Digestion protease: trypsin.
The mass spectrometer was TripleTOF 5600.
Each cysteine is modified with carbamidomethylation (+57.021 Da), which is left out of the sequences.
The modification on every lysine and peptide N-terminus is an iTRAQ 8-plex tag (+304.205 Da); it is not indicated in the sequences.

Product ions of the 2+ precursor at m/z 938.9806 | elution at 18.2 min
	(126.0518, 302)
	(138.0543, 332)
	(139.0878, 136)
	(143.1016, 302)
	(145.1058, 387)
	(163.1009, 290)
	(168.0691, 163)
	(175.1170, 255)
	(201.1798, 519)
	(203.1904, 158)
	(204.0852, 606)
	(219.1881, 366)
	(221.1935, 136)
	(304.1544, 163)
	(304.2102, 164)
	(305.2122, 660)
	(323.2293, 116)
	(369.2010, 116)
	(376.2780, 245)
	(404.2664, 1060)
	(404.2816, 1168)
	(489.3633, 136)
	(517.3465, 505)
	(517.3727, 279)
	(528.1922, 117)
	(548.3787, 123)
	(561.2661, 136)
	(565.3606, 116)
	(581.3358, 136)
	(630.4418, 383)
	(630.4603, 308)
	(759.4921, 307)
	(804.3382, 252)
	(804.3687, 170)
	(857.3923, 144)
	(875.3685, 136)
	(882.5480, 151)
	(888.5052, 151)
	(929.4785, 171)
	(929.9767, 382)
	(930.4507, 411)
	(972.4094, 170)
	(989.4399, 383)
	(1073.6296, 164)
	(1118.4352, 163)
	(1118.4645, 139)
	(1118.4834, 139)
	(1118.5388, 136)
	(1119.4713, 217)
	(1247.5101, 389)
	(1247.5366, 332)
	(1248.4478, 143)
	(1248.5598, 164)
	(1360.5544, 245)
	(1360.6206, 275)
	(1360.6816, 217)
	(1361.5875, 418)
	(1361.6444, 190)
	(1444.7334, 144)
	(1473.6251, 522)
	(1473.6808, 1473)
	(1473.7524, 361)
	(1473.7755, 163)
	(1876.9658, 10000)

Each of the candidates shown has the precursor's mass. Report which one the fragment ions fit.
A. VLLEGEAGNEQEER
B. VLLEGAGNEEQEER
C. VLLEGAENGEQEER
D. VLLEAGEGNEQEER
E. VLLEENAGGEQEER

E. Matched ions (b and y): 13 for A, 11 for B, 11 for C, 13 for D and 15 for E.

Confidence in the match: 99%
Fragment ions: precursor 1876.9658 | y_13 1473.6808 | b_1 404.2816 | tag ion 305.2122 | precursor-NH3^2 930.4507 | y_11 1247.5101 | b_3 630.4418 | y_9 989.4399 | precursor-H2O^2 929.9767 | b_4 759.4921 | b_2 517.3727 | y_12 1360.6206 | y_1 175.1170 | y_7 804.3382 | y_9-NH3 972.4094 | b_7 1073.6296 | b_11 1444.7334 | y_10 1118.4645 | y_8 875.3685 | a_2 489.3633 | y_4 561.2661